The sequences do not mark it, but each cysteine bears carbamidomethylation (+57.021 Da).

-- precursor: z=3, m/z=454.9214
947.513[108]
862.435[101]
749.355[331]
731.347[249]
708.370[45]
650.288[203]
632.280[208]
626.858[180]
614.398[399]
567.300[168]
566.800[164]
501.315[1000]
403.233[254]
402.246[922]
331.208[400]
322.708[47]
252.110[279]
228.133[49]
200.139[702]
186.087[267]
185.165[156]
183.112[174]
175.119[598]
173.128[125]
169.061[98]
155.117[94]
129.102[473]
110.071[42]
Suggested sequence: NHPAETVIVAGVR
Confidence: 99%
Modifications: none
Error: +0.6 ppm
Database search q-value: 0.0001
Protein: Quinolinate synthase (nadA, A5VZW1)
Neutral mass: 1361.742 Da
Residues whose order the peaks leave open: N1-H2, P3-T6, G11-V12
Peak labels:
110.071 → imm(H)
175.119 → y1
228.133 → int(VAG)
252.110 → b2
331.208 → y3
402.246 → y4
501.315 → y5
614.398 → y6
632.280 → b6-H2O
650.288 → b6
731.347 → b7-H2O
749.355 → b7
862.435 → b8

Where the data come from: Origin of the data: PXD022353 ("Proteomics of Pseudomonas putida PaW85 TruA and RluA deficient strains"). In terms of species, the sample is from Pseudomonas putida KT2440. Recorded for this sample: strain: PaW85 (KT2440 isogenic); material: whole cells; genotype: rluA deletion; medium: M9 glucose + casamino acids; time: mid-log phase. The proteins underwent trypsin digestion. Run on LTQ Orbitrap XL.